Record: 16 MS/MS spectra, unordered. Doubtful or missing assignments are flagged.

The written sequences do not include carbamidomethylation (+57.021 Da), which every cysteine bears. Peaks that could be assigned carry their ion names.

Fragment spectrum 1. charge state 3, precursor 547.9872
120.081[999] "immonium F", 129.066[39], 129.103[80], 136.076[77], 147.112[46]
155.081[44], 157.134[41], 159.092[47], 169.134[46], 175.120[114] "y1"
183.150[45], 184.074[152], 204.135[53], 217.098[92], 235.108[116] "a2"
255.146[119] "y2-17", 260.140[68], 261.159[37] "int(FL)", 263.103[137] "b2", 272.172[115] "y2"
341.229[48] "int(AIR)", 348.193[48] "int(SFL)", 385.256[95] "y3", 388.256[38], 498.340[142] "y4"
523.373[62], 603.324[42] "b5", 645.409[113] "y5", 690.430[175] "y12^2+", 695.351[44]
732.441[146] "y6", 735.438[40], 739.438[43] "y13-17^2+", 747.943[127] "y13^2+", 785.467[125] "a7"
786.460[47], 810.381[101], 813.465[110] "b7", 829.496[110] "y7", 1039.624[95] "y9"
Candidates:
* FDAIRPIPSFLLPR - 0.99
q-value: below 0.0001; Order not fixed by the main ion series: A3-R5, P6-I7

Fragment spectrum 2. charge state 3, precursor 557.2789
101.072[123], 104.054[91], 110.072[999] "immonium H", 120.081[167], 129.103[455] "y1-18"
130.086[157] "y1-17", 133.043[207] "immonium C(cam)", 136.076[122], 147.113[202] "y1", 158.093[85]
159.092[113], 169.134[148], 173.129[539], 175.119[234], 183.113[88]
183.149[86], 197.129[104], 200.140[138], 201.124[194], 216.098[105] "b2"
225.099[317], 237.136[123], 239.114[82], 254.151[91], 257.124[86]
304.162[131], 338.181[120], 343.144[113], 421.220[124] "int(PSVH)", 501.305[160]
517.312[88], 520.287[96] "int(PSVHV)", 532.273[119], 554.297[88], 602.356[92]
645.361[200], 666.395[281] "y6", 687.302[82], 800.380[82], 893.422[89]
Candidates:
* TNTEDLGCLPSVHVK - 0.60

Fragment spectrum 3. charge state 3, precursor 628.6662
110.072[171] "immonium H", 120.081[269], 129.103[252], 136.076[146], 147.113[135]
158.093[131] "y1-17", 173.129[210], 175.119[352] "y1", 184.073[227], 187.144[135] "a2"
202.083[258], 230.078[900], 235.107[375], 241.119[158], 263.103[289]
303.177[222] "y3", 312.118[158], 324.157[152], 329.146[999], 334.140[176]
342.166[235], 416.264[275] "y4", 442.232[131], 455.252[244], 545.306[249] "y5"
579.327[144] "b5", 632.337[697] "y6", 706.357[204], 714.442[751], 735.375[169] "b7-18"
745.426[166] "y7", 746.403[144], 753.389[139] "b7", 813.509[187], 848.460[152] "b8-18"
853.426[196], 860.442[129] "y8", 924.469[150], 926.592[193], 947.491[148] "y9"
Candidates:
* TLNHLSSLASDLSELGAR - 0.99
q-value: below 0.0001; Order not fixed by the main ion series: T1-L5, L8-A9, G16-A17

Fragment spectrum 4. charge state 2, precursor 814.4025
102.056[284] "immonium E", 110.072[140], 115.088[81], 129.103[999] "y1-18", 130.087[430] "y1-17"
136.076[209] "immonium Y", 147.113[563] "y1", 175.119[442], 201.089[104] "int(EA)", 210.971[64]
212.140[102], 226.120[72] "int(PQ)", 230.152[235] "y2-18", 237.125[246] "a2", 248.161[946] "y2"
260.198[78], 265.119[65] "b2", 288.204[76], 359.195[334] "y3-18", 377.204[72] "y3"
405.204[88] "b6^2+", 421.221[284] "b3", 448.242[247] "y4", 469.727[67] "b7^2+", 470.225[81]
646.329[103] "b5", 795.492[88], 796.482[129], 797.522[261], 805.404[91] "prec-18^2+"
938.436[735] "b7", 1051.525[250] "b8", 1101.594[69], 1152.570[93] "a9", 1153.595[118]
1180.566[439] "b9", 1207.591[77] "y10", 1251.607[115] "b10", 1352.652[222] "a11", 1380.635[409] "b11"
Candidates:
* TYRPQYEIEAETK - 0.99
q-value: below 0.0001; Order not fixed by the main ion series: T1-Y2, P4-Q5

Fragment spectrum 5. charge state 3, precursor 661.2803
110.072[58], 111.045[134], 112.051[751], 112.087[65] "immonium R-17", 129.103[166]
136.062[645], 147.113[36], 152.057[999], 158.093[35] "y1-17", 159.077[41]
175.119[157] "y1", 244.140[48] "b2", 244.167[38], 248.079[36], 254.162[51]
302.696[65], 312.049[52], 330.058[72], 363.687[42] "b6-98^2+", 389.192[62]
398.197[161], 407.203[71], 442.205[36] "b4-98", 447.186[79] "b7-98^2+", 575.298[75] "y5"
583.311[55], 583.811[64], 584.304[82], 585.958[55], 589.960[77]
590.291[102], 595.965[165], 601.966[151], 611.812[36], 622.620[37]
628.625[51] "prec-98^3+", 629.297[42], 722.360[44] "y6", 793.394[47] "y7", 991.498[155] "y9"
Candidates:
* RSS[+79.9663]EQRS[+79.9663]PTAFNTNAR - 0.75
* RS[+79.9663]SEQRS[+79.9663]PTAFNTNAR - 0.15
Localization is not certain.

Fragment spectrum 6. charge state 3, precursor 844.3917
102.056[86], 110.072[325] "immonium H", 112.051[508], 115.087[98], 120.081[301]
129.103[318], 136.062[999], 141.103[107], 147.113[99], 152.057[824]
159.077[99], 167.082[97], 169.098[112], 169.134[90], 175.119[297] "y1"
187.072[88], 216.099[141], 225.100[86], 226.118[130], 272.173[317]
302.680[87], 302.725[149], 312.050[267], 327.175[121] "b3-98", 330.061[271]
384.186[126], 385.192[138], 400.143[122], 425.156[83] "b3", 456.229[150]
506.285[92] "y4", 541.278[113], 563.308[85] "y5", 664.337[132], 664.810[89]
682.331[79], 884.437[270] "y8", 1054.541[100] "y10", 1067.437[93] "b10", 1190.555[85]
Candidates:
* SRT[+79.9663]PMTGQGAPAGGQGIGYTGPPHR - 0.60
* S[+79.9663]RTPMTGQGAPAGGQGIGYTGPPHR - 0.25
Localization is not certain.

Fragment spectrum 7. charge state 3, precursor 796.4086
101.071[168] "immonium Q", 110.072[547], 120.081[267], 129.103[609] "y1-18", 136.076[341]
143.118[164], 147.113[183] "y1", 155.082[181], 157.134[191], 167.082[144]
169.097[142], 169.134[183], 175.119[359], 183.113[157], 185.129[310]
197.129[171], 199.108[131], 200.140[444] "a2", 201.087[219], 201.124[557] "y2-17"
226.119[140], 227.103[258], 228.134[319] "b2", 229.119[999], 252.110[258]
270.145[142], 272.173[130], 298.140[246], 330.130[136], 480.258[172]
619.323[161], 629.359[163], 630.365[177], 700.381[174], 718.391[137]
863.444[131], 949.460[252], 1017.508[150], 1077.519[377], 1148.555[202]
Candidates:
* LNQEVTSLNQAVQTAQTAANSAK - 0.50

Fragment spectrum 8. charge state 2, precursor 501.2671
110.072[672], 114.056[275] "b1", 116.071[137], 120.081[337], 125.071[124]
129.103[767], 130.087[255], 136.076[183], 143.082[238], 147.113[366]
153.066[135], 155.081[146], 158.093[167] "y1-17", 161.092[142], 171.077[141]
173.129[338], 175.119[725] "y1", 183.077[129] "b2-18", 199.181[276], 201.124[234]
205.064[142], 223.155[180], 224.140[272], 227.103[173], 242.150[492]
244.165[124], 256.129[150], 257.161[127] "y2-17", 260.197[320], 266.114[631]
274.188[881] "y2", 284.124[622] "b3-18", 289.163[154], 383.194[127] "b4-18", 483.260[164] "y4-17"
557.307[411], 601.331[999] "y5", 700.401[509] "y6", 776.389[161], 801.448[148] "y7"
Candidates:
* [+42.0106]-ASTVTPEVR - 0.99
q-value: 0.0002; Order not fixed by the main ion series: T5-E7

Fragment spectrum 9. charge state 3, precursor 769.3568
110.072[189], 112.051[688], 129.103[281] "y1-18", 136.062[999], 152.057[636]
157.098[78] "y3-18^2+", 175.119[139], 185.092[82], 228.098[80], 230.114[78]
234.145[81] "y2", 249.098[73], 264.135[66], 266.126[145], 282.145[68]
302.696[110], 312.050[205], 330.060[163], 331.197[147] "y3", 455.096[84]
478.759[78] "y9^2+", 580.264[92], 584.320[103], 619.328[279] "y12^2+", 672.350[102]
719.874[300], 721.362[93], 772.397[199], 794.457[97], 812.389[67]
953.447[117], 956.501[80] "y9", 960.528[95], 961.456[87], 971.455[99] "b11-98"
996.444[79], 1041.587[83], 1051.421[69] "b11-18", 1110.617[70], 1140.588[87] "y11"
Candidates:
* ARAESSAS[+79.9663]AASPPSPTVAQEPSK - 0.15
* ARAESS[+79.9663]ASAASPPSPTVAQEPSK - 0.15
* ARAES[+79.9663]SASAASPPSPTVAQEPSK - 0.15
* ARAESSASAAS[+79.9663]PPSPTVAQEPSK - 0.15
Localization is not certain.

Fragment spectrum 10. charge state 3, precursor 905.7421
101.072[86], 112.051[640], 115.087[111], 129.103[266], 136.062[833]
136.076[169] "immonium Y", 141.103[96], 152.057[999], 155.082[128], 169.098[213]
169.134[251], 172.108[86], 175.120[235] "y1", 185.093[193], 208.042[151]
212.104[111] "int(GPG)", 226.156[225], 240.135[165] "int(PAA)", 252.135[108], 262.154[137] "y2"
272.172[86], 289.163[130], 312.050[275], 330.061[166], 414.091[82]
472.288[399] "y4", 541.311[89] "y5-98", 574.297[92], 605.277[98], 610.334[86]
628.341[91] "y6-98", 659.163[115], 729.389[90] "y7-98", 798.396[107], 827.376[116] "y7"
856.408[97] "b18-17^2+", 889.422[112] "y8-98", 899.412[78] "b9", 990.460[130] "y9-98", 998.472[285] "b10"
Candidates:
* YGPGTTAHNVPAASTTTTCTSS[+79.9663]PISR - 0.85
Order not fixed by the main ion series: Y1-N9, P11-C19, T20-S22, P23-I24

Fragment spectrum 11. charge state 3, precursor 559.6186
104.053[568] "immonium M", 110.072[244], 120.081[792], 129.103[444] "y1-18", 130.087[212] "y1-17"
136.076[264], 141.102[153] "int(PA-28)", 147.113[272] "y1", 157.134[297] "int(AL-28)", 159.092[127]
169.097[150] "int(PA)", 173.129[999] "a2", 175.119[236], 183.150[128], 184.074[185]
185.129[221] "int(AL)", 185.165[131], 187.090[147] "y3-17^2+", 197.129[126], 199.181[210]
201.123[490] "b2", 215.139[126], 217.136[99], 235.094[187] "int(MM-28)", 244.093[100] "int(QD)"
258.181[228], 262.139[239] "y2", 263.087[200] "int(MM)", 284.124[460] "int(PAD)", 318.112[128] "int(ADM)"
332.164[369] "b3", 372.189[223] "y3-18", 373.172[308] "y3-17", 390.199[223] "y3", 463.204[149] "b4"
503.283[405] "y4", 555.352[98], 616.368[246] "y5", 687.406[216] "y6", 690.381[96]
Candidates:
* SLMMLPADMALIQDK - 0.99
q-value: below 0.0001; Order not fixed by the main ion series: S1-L2, L5-M9

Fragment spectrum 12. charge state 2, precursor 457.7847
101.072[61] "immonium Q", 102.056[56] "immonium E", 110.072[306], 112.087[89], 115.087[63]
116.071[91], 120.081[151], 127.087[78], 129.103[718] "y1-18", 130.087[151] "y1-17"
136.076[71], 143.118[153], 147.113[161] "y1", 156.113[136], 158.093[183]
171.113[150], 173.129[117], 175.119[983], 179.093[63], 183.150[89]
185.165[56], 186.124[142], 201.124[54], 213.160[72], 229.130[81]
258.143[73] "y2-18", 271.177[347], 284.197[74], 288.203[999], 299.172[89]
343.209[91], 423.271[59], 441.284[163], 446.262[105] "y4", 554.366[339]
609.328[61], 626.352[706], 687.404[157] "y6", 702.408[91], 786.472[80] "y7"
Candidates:
* KVLQGLEK - 0.90
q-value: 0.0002; Order not fixed by the main ion series: L3-Q4, G5-E7

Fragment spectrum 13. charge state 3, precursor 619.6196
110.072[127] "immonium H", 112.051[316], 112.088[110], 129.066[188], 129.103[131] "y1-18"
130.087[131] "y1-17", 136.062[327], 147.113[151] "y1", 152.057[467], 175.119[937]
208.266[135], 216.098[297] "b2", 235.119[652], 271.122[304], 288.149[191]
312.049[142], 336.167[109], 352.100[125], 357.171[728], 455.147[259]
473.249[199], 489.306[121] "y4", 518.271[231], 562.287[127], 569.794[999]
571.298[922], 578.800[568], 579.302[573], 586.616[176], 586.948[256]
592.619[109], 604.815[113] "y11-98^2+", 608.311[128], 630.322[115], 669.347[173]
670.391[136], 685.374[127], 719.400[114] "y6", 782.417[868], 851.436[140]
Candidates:
* TNPHTPPES[+79.9663]PTETQIK - 0.75
* TNPHT[+79.9663]PPESPTETQIK - 0.15
Localization is not certain.

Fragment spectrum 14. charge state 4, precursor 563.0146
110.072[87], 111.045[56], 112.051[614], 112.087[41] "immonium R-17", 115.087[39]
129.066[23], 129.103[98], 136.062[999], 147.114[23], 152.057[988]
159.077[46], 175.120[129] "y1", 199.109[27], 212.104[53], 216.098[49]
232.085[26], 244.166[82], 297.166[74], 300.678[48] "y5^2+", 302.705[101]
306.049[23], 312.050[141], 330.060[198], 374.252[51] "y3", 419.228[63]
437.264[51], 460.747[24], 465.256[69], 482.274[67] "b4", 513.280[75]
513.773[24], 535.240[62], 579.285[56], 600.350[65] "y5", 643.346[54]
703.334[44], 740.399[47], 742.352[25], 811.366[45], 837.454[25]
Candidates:
* RPLDESSS[+79.9663]PSRNDQPEAKR - 0.30
* RPLDES[+79.9663]SSPSRNDQPEAKR - 0.10
* RPLDESS[+79.9663]SPSRNDQPEAKR - 0.10
* RPLDESSSPS[+79.9663]RNDQPEAKR - 0.05
Localization is not certain.

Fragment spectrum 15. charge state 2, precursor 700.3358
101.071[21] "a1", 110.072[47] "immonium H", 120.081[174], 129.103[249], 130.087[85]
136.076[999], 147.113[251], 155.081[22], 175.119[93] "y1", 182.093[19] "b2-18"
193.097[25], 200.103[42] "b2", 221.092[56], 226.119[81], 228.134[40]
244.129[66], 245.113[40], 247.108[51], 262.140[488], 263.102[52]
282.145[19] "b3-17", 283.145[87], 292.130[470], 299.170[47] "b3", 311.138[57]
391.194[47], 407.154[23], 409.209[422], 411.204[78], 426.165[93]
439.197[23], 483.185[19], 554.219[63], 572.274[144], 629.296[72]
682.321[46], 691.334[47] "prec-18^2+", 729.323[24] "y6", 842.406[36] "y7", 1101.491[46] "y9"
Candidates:
* QAVQMLNESSHR - 0.90
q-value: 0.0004; Order not fixed by the main ion series: Q1-A2, Q4-M5, N7-H11

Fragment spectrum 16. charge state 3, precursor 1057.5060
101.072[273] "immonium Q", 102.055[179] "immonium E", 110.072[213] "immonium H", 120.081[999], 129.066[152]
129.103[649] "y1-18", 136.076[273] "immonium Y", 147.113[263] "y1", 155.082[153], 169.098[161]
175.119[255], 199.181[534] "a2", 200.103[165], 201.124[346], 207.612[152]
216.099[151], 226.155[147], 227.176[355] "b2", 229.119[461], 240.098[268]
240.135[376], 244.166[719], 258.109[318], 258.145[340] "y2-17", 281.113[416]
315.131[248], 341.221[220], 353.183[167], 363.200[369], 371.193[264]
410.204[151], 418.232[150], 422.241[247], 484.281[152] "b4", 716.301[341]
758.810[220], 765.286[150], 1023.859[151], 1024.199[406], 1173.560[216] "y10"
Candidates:
* ILEQLGVDYIDESEVLT[+79.9663]PADDTYHVQK - 0.50
* ILEQLGVDYIDES[+79.9663]EVLTPADDTYHVQK - 0.05
Localization is not certain.

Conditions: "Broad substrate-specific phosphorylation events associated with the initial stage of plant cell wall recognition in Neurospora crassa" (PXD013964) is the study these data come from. Sample from Neurospora crassa. Peptides were generated by digestion with trypsin. Source instrument: Q Exactive.